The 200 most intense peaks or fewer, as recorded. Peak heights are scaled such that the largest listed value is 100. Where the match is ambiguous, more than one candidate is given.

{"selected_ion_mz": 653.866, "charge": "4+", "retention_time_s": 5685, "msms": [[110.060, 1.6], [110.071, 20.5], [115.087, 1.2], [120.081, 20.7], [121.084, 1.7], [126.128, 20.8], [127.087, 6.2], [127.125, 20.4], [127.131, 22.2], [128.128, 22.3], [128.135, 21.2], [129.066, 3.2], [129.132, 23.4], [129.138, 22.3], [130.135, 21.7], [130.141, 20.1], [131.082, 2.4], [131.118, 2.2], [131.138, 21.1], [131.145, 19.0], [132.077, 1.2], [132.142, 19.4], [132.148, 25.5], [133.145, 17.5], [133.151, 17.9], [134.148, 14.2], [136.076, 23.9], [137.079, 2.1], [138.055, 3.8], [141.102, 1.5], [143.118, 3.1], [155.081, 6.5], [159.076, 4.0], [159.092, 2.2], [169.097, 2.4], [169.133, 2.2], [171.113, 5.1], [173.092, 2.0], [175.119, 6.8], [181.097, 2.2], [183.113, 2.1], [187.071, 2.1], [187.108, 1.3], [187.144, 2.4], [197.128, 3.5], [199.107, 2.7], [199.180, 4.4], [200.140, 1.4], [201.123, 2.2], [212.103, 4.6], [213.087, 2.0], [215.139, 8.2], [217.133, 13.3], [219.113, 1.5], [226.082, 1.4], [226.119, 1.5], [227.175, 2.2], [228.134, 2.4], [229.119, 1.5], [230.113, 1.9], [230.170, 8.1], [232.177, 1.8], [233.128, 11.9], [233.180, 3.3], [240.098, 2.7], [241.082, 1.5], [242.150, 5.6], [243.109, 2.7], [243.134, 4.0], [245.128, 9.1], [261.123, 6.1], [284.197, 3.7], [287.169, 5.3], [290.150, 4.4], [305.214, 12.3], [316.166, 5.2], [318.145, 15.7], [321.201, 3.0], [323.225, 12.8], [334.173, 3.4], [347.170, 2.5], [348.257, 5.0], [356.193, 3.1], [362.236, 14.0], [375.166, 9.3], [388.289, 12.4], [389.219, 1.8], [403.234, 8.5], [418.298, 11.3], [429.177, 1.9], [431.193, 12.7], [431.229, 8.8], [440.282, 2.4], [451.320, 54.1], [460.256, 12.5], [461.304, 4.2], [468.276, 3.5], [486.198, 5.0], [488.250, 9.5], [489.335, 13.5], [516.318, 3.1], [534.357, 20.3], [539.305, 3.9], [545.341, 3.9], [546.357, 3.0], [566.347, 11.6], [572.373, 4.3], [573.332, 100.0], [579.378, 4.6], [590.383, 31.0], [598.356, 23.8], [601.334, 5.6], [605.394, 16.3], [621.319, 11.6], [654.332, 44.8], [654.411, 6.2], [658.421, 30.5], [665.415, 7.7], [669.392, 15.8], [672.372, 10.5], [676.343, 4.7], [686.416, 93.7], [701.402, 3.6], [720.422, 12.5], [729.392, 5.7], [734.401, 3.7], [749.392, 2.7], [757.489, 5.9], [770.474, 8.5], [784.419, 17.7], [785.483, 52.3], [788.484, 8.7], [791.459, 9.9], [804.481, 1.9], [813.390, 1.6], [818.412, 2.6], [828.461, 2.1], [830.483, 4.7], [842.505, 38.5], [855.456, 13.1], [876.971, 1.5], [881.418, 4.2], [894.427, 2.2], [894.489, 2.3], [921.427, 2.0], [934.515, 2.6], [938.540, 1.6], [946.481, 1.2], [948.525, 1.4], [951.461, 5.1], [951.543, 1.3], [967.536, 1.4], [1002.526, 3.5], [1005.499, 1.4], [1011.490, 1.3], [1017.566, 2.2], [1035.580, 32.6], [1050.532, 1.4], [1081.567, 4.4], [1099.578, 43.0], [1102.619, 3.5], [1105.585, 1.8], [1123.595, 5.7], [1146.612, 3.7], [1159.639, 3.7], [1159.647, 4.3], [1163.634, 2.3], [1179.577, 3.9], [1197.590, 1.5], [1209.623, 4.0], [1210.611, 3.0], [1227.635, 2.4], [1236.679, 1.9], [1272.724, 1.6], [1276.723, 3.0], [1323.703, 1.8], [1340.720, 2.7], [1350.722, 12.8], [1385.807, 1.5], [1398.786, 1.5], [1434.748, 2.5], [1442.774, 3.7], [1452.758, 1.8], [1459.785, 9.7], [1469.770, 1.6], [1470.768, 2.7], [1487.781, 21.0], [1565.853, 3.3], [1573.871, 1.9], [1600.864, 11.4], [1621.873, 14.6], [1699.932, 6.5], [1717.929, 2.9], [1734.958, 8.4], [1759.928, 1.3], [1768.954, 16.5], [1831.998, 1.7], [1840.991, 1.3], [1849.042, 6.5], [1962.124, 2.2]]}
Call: [TMTpro]-GPNIVGPYGILQPFADAM[Oxidation]K[TMTpro] [99%]
Matched intensity: 66%; Order taken from the database: P2-N3, P7-Y8
Peak identities:
451.320,y1
598.356,y2
669.392,y3
784.419,y4
855.456,y5
1002.526,y6
1099.578,y7
1227.635,y8
1340.720,y9
362.236,b1
573.332,b3
686.416,b4
785.483,b5
842.505,b6
1102.619,b8
1159.647,b9
1272.724,b10
1385.807,b11
534.357,y2-CH4SO
605.394,y3-CH4SO
720.422,y4-CH4SO
791.459,y5-CH4SO
1035.580,y7-CH4SO
1081.567,y7-H2O
1163.634,y8-CH4SO
1209.623,y8-H2O
1210.611,y8-NH3
1276.723,y9-CH4SO
1323.703,y9-NH3
876.971,y13-H2O(2+)
545.341,a3
658.421,a4
757.489,a5
127.087,internal GP-CO
143.118,internal GI-CO
155.081,internal GP
159.076,internal AD-CO
171.113,internal GI
187.071,internal AD
199.180,internal IL-CO
200.140,internal NI-CO
212.103,internal PN
217.133,internal PF-CO
219.113,internal FA
226.119,internal QP
227.175,internal IL
228.134,internal NI
233.128,internal PY-CO
242.150,internal LQ
245.128,internal PF
261.123,internal PY
284.197,internal GIL
316.166,internal PFA
318.145,internal GPY
375.166,internal GPYG
431.193,internal PFAD
431.229,internal PYGI
672.372,internal PYGILQ
120.081,imm F
136.076,imm Y
305.214,intact tag
126.128,reporter
127.125,reporter
127.131,reporter
128.128,reporter
128.135,reporter
129.132,reporter
129.138,reporter
130.135,reporter
130.141,reporter
131.138,reporter
131.145,reporter
132.142,reporter
132.148,reporter
133.145,reporter
133.151,reporter
134.148,reporter
121.084,imm F isotope
137.079,imm Y isotope

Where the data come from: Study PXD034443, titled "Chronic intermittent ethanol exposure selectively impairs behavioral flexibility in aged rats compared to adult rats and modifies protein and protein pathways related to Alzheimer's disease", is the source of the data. Derived from Rattus norvegicus. The proteins were cleaved with trypsin. Spectra from Q Exactive HF.